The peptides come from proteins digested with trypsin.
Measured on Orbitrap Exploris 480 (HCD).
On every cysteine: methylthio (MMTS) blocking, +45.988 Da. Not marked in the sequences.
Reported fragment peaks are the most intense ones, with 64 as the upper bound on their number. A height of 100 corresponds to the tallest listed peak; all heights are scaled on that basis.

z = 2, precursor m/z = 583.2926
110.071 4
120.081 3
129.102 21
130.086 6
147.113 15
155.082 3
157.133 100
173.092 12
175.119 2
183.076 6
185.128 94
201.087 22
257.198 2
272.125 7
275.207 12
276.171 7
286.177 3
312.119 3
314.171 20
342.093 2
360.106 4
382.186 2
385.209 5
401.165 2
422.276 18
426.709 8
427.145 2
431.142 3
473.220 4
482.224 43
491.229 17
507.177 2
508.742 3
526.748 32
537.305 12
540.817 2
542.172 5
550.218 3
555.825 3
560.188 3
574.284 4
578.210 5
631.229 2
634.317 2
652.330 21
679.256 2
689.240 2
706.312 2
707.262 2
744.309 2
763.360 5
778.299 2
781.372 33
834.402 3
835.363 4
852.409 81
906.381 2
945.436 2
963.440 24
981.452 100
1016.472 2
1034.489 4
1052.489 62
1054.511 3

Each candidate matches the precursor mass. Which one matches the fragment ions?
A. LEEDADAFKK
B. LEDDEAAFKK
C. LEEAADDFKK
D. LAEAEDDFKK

The answer is D.

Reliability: 99%
Peak identities: 147.113 y1, 275.207 y2, 422.276 y3, 537.305 y4, 652.330 y5, 781.372 y6, 852.409 y7, 426.709 y7²⁺, 981.452 y8, 491.229 y8²⁺, 1052.489 y9, 526.748 y9²⁺, 185.128 b2, 314.171 b3, 385.209 b4, 744.309 b7, 129.102 y1-H2O, 130.086 y1-NH3, 257.198 y2-H2O, 634.317 y5-H2O, 763.360 y6-H2O, 382.186 y6-H2O²⁺, 834.402 y7-H2O, 963.440 y8-H2O, 482.224 y8-H2O²⁺, 157.133 a2, 286.177 a3, 574.284 parent-H2O²⁺, 173.092 int AE-CO, 183.076 int AE-H2O, 201.087 int AE, 272.125 int AEA, 276.171 int FK, 342.093 int EDD-H2O, 360.106 int EDD, 401.165 int AEAE, 431.142 int AEDD, 120.081 imm F